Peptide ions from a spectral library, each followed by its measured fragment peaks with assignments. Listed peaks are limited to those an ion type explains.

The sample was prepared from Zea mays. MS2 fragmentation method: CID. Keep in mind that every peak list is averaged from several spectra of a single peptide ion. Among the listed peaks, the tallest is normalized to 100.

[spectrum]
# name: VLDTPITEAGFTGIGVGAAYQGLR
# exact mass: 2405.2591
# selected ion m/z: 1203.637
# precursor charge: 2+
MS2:
345.218; 19.8 [y3]
429.227; 25.9 [b4]
473.273; 21.7 [y4]
636.337; 33.8 [y5]
639.361; 49.5 [b6]
707.374; 31.8 [y6]
740.407; 23.9 [b7]
778.409; 17.2 [y7]
835.430; 79.6 [y8]
851.437; 20.8 [b8-H2O]
869.449; 46.6 [b8]
934.496; 18.6 [y9]
940.487; 57.3 [b9]
989.509; 56.3 [y20(2+)]
991.517; 100.0 [y10]
997.505; 23.8 [b10]
1040.031; 16.9 [y21(2+)]
1144.574; 25.2 [b11]
1161.620; 28.9 [y12]
1194.616; 22.7 [precursor-H2O(2+)]
1245.623; 17.5 [b12]
1262.672; 27.1 [y13]
1415.719; 14.4 [b14]
1466.758; 17.9 [y15]
Confidence: 99%

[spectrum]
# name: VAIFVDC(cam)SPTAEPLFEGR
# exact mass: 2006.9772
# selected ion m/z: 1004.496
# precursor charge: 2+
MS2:
361.179; 16.1 [y3]
403.264; 15.1 [a4]
431.259; 36.7 [b4]
508.246; 20.3 [y4]
530.325; 39.7 [b5]
645.352; 22.9 [b6]
718.378; 100.0 [y6]
805.382; 27.3 [b7]
847.417; 41.1 [y7]
862.889; 24.8 [y15(2+)]
874.403; 12.8 [b8-H2O]
892.410; 40.4 [b8]
918.453; 13.2 [y8]
919.436; 21.7 [y16(2+)]
995.976; 18.3 [precursor-NH3(2+)]
1116.555; 63.6 [y10]
1203.590; 25.4 [y11]
1290.588; 18.2 [b12]
1478.646; 15.3 [y13]
1479.638; 15.5 [y13 13C]
Confidence: 99%

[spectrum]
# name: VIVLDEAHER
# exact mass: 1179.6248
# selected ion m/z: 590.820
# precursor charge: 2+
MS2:
304.150; 1.7 [y2]
312.220; 5.9 [b3]
326.243; 2.0 [int. IVL]
378.658; 1.2 [y6(2+)]
424.186; 1.9 [y3-NH3]
426.187; 2.2 [y7-H2O(2+)]
426.698; 1.7 [y7-NH3(2+)]
435.203; 3.2 [y7(2+)]
441.220; 7.2 [y3]
457.217; 1.3 [int. VLDE]
484.729; 12.9 [y8(2+)]
495.222; 1.8 [y4-NH3]
512.246; 11.5 [y4]
540.333; 1.9 [b5]
541.276; 9.7 [y9(2+)]
641.287; 23.9 [y5]
739.286; 3.1 [y6-NH3]
756.316; 61.8 [y6]
869.400; 84.9 [y7]
968.463; 100.0 [y8]
1064.523; 1.5 [y9-NH3]
1081.537; 2.3 [y9]
Confidence: 99%

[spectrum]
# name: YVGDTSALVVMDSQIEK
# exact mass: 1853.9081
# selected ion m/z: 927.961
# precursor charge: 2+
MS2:
235.137; 10.2 [a2]
320.152; 9.2 [b3]
435.178; 17.9 [b4]
517.282; 10.2 [y4]
536.227; 11.3 [b5]
604.315; 25.9 [y5]
623.256; 30.6 [b6]
624.269; 10.9 [b6 13C]
676.282; 25.8 [b7-H2O]
694.292; 39.0 [b7]
695.304; 11.4 [b7 13C]
719.345; 35.2 [y6]
789.374; 21.1 [b8-H2O]
796.882; 16.7 [y15(2+)]
797.393; 7.9 [y15(2+) 13C]
807.372; 30.8 [b8]
846.420; 15.9 [y16(2+)]
850.382; 58.4 [y7]
888.429; 11.8 [b9-H2O]
906.448; 40.4 [b9]
918.942; 22.6 [precursor-H2O(2+)]
949.456; 100.0 [y8]
987.498; 20.0 [b10-H2O]
988.485; 11.8 [b10-H2O 13C]
1005.505; 33.6 [b10]
1048.517; 77.9 [y9]
1161.608; 22.7 [y10]
1162.605; 23.8 [y10 13C]
1232.639; 17.2 [y11]
1233.643; 17.5 [y11 13C]
1319.677; 11.7 [y12]
1420.712; 8.2 [y13]
Confidence: 99%

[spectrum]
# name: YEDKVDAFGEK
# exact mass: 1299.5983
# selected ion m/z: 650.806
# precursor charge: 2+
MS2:
244.124; 9.4 [int. DK]
265.112; 22.7 [a2]
266.119; 4.8 [a2 13C]
276.149; 4.8 [y2]
293.107; 22.3 [b2]
333.170; 18.4 [y3]
408.134; 22.4 [b3]
447.232; 10.1 [y8(2+)]
480.236; 17.8 [y4]
504.745; 51.6 [y9(2+)]
518.214; 4.5 [b4-H2O]
536.226; 16.3 [b4]
551.273; 32.4 [y5]
560.261; 24.6 [y10-H2O(2+)]
569.264; 39.2 [y10(2+)]
607.300; 5.3 [a5]
617.283; 8.3 [b5-H2O]
635.294; 29.6 [b5]
641.791; 19.8 [precursor-H2O(2+)]
642.291; 20.5 [precursor-NH3(2+)]
648.292; 2.4 [y6-H2O]
666.299; 71.5 [y6]
747.355; 4.1 [y7-H2O]
750.320; 30.0 [b6]
765.366; 100.0 [y7]
821.355; 15.5 [b7]
893.458; 39.1 [y8]
968.424; 15.6 [b8]
990.472; 4.5 [y9-H2O]
991.460; 5.8 [y9-NH3]
1008.486; 81.6 [y9]
1025.443; 8.8 [b9]
1119.516; 5.6 [y10-H2O]
1137.528; 14.5 [y10]
1154.486; 12.2 [b10]
Confidence: 99%